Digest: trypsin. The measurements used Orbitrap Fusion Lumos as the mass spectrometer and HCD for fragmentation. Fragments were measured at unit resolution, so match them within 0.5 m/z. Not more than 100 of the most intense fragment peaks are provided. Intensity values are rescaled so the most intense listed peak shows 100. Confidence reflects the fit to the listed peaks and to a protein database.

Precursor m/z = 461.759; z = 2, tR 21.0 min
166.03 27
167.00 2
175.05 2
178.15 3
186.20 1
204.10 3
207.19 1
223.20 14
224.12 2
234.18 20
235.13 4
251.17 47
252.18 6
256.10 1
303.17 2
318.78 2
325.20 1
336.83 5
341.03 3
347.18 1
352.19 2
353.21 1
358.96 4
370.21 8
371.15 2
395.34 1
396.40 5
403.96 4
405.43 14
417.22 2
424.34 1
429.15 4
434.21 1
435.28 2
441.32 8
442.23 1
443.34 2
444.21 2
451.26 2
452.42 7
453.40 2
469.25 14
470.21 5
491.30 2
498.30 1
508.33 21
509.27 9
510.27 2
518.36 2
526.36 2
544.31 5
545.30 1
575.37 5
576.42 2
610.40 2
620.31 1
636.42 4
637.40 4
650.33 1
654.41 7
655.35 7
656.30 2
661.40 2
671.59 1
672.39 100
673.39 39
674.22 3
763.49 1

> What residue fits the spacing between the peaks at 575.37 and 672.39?
It works out to 97.02, which fits proline (P) (residue mass 97.05).

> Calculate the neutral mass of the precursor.
M = (m/z − 1.00728) × 2 = 921.503 Da.

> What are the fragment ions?
- 204.10: y2
- 223.20: a2
- 234.18: b2-NH3
- 251.17: b2
- 405.43: y8 2+ or b4
- 417.22: y4
- 575.37: y6
- 576.42: y6 iso1
- 654.41: y7-H2O
- 672.39: y7
- 673.39: y7 iso1

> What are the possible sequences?
IHPGTNVGK [very high, 99%]